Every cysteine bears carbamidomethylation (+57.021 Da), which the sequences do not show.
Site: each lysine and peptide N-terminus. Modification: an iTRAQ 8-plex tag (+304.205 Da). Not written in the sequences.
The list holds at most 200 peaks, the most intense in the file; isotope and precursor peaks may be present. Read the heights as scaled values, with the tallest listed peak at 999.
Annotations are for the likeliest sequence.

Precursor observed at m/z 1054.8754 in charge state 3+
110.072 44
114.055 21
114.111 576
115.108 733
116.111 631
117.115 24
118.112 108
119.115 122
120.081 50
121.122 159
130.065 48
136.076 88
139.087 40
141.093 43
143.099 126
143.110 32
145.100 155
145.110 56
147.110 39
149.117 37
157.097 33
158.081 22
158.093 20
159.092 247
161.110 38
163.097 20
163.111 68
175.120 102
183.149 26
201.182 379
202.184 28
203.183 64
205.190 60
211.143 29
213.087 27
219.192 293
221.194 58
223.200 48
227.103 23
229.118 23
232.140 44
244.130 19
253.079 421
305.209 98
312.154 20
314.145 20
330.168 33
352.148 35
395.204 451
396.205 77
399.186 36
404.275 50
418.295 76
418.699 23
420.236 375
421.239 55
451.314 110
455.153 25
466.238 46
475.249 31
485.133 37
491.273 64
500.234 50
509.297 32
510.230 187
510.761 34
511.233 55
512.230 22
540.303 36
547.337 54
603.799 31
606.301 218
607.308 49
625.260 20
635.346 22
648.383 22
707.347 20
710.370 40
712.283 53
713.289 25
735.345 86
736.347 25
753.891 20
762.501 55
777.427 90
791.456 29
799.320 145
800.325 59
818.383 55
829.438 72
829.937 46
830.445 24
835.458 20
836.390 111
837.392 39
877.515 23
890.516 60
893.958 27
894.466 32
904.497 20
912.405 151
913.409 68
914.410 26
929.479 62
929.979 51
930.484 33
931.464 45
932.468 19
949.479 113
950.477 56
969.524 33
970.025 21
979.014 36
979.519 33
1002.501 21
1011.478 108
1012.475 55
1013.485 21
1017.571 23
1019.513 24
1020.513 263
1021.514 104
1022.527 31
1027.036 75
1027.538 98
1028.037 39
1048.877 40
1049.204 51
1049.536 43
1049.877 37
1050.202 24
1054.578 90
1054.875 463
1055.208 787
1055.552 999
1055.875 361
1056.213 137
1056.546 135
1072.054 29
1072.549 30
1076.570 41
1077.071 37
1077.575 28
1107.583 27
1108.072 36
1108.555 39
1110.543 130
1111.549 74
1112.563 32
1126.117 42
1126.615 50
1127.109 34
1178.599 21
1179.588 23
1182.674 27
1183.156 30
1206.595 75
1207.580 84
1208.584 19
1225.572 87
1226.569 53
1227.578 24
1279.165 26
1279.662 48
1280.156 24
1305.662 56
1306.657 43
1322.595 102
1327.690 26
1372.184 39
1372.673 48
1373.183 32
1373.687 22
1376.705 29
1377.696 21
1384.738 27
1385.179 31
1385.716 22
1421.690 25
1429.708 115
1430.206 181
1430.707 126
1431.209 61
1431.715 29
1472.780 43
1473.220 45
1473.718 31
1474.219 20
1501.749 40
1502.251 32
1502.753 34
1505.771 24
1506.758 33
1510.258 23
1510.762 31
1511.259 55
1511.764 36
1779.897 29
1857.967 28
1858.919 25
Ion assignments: 114.111 = tag reporter | 115.108 = tag reporter | 116.111 = tag reporter | 117.115 = tag reporter | 118.112 = tag reporter | 119.115 = tag reporter | 121.122 = tag reporter | 136.076 = Imm-Y | 158.093 = y1-NH3 | 159.092 = Imm-W | 175.120 = y1 | 232.140 = y2 | 395.204 = y3 | 396.205 = y3 isotope | 420.236 = b1 | 421.239 = b1 isotope | 491.273 = b2 | 510.230 = y4 | 511.233 = y4 isotope | 606.301 = b3 | 607.308 = b3 isotope | 625.260 = y5 | 707.347 = a4 | 712.283 = y6 | 713.289 = y6 isotope | 735.345 = b4 | 736.347 = b4 isotope | 799.320 = y7 | 800.325 = y7 isotope | 818.383 = b5-H2O | 829.438 = y12²⁺ | 829.937 = y12²⁺ isotope | 830.445 = y12²⁺ 2nd isotope | 836.390 = b5 | 837.392 = b5 isotope | 893.958 = y13²⁺ | 894.466 = y13²⁺ isotope | 912.405 = y8 | 913.409 = y8 isotope | 914.410 = y8 2nd isotope | 929.479 = y14²⁺ | 929.979 = y14²⁺ isotope | 930.484 = y14²⁺ 2nd isotope | 931.464 = b6-H2O | 932.468 = b6-H2O isotope | 949.479 = b6 | 950.477 = b6 isotope | 969.524 = b12²⁺ | 970.025 = b12²⁺ isotope | 979.014 = y15²⁺ | 979.519 = y15²⁺ isotope | 1002.501 = b7-H2O | 1011.478 = y9 | 1012.475 = y9 isotope | 1013.485 = y9 2nd isotope | 1020.513 = b7 | 1021.514 = b7 isotope | 1027.036 = b13²⁺ | 1027.538 = b13²⁺ isotope | 1028.037 = b13²⁺ 2nd isotope | 1048.877 = p-H2O³⁺ | 1049.204 = p-H2O³⁺ isotope | 1049.536 = p-H2O³⁺ 2nd isotope | 1049.877 = p-H2O³⁺ 3rd isotope | 1054.875 = p³⁺ | 1055.208 = p³⁺ isotope | 1072.054 = y16²⁺ | 1072.549 = y16²⁺ isotope | 1076.570 = b14²⁺ | 1077.071 = b14²⁺ isotope | 1077.575 = b14²⁺ 2nd isotope | 1107.583 = y17²⁺ | 1110.543 = y10 | 1111.549 = y10 isotope | 1126.117 = b15²⁺ | 1126.615 = b15²⁺ isotope | 1127.109 = b15²⁺ 2nd isotope | 1178.599 = a8 | 1206.595 = b8 | 1225.572 = y11 | 1226.569 = y11 isotope | 1227.578 = y11 2nd isotope | 1279.165 = y20²⁺ | 1279.662 = y20²⁺ isotope | 1280.156 = y20²⁺ 2nd isotope | 1305.662 = b9 | 1306.657 = b9 isotope | 1372.184 = y22²⁺ | 1376.705 = b10 | 1857.967 = y14
Rank 1: DADETIAWVAEKDVVLSSDDYGR
Confidence: 0.99
Mods: only the fixed ones | Molecular formula: C124[13C]14H216N34[15N]2O48 | Calculated monoisotopic mass: 3161.5978 Da | Precursor error: +2.1 ppm | Bonds covered: 22 of 22 | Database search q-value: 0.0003 | From protein: Spectrin alpha chain (C7M84_018870, A0A3R7LUE4) | Location: 267-289 | Measured neutral mass: 3161.604 Da | Order not shown by the fragments: none

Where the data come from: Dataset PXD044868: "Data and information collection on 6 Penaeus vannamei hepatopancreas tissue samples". Sampled organism(s): Penaeus vannamei. Experimental condition: material: hepatopancreas; treatment: white spot syndrome virus infection; time: 12 h post infection. enzyme=trypsin. What were the spectra measured on? Q Exactive HF.